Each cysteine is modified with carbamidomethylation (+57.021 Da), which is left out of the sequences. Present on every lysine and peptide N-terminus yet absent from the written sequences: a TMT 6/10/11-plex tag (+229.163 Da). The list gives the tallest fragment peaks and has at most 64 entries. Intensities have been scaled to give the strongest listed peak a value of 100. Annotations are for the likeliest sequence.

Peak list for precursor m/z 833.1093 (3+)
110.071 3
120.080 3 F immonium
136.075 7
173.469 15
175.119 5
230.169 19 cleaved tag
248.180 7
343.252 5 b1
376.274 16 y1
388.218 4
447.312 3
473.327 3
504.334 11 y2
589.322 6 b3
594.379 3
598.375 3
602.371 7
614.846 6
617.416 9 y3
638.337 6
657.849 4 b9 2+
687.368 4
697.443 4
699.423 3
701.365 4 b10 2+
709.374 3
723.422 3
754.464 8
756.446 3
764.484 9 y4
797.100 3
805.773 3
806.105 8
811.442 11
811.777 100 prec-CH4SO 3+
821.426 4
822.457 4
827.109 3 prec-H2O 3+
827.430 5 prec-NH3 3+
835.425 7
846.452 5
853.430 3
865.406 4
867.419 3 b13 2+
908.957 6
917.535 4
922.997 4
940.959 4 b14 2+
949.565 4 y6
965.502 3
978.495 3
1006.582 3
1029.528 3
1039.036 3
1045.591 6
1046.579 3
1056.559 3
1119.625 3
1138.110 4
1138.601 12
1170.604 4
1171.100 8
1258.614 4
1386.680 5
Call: LMDRPELTESM(ox)GQFLQK - secure
Mods: oxidation on M11 | Elemental formula: C103[13C]8H183N25[15N]2O33S2 | Monoisotopic mass: 2496.3122 Da | Error: -2.5 ppm | Share of listed intensity explained: 47% | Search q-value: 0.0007 | From protein: Squalene synthase (CTHT_0047830, G0SAU6) | Neutral mass: 2496.306 Da | Order not fixed by the main ion series: M2-D3, R4-E9, G12-Q13
Probably co-isolated: IPSAVGYQPTLAVDM(ox)GAM(ox)QER, 3+, precursor 832.42. Ions: y1 175.119, b4 598.375, b5 697.443, b6 754.464, b8 1045.591

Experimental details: The sample was taken from Thermochaetoides thermophila. Proteins were cut into peptides with trypsin. The instrument was Q Exactive Plus, and the fragmentation method was HCD.